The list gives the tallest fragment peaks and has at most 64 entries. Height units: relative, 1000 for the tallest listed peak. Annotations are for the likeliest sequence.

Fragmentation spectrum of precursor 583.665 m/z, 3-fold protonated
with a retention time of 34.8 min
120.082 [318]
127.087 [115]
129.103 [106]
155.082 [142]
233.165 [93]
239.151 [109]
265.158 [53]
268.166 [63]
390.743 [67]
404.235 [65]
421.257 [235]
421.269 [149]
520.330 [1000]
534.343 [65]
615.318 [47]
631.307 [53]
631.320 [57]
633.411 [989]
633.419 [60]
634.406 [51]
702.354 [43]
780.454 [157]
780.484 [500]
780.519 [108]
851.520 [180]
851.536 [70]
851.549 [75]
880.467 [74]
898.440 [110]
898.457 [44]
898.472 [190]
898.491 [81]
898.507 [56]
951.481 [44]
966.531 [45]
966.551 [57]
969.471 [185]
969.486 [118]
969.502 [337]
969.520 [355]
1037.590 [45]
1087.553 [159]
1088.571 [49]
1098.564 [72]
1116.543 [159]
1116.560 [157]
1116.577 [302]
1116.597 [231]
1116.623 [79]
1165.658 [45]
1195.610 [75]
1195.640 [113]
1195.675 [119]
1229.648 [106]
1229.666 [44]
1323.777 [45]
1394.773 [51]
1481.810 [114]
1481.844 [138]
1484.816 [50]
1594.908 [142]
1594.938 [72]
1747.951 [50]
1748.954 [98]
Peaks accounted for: {"y(4)": 520.330, "y(5)": 633.411, "y(6)": 780.484, "b(11)": 969.502, "imm(F)": 120.082, "y(3)": 421.257, "y(7)": 851.520, "b(12)": 1116.560, "b(2)": 155.082, "y(15)": 1594.908, "a(2)": 127.087, "y(14)": 1481.810, "y(11)": 1195.640, "b(13)": 1229.648, "precursor": 1748.954, "b(10)-H2O": 880.467, "b(12)-H2O": 1098.564, "y(6)^2": 390.743, "y(3)-NH3": 404.235, "b(3)": 268.166, "y(2)": 265.158, "y(5) 13C": 634.406, "y(13)": 1394.773, "b(15)": 1484.816, "a(12)": 1088.571, "b(13)^2": 615.318, "y(9)": 1037.590, "y(8)": 966.531, "y(12)": 1323.777, "b(10)": 898.457, "b(11)-H2O": 951.481}
Proposed peptide: GPLSAKGTADAFIVRFV, high
Matched intensity: 59% | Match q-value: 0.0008 | Measured neutral mass: 1747.973 Da

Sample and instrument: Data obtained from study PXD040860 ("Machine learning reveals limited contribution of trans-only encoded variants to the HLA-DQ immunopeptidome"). Species of origin: Homo sapiens. Data were acquired on peptides that had not been treated with a protease. Measured on TripleTOF 5600.